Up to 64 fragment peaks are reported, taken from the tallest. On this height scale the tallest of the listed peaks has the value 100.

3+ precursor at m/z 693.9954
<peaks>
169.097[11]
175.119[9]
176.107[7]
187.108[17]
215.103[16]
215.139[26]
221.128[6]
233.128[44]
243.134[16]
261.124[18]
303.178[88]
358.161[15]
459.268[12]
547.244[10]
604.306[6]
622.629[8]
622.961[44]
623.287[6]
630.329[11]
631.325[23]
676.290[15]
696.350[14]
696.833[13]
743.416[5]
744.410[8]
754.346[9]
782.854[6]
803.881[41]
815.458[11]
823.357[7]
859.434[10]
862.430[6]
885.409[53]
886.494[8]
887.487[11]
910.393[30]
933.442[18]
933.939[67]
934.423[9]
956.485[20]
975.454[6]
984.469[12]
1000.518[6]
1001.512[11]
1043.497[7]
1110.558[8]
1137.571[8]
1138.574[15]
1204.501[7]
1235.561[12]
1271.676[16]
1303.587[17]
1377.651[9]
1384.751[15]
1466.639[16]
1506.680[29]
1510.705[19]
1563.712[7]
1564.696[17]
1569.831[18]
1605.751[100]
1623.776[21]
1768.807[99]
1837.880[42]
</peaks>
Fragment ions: y1 +R at 175.119, y2 +Q at 303.178, y4 +ED at 547.244, y5 +E at 676.290, y6 +F at 823.357, y7 +S at 910.393, y10 +PLD at 1235.561, y12 +DR at 1506.680, y13 +V at 1605.751, y14 +Y at 1768.807, y15++ +P at 933.442, y15+++ at 622.629, b2 +VD at 215.103, a2 at 187.108
Peptide: VDPYVDRPLDSFEEDQR
Confidence: almost certain
Mods: none; Cleavages seen: 11 of 16; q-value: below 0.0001; From protein: Nif-specific regulatory protein (SMACR_02343, A0A8S8ZTC2); Organism: Sordaria macrospora; Precursor neutral mass: 2078.964 Da; Residues whose order the peaks leave open: V1-D2, D6-R7, P8-D10, E14-D15
Likely also present: IEDVIDQEHDAALGNGGLGR, 3+, precursor 693.68. Ions: b2 at 243.134, b3 at 358.161, y5 at 459.268, y7 at 630.329, y8 at 743.416, y11 at 1000.518, y12 at 1137.571

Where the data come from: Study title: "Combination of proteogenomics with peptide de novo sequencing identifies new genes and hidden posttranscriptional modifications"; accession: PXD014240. In terms of species, the sample is from Sordaria macrospora. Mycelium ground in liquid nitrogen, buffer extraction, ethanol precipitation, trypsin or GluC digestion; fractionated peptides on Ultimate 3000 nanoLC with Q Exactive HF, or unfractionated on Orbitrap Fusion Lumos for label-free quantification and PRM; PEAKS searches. The sample: strain: R19027 (wild type); genotype: wild type; genome: PRJNA391581; material: mycelium; time: 7 days; medium: BMM liquid medium; method: trypsin digestion, pH 8. The peptides result from digestion with trypsin.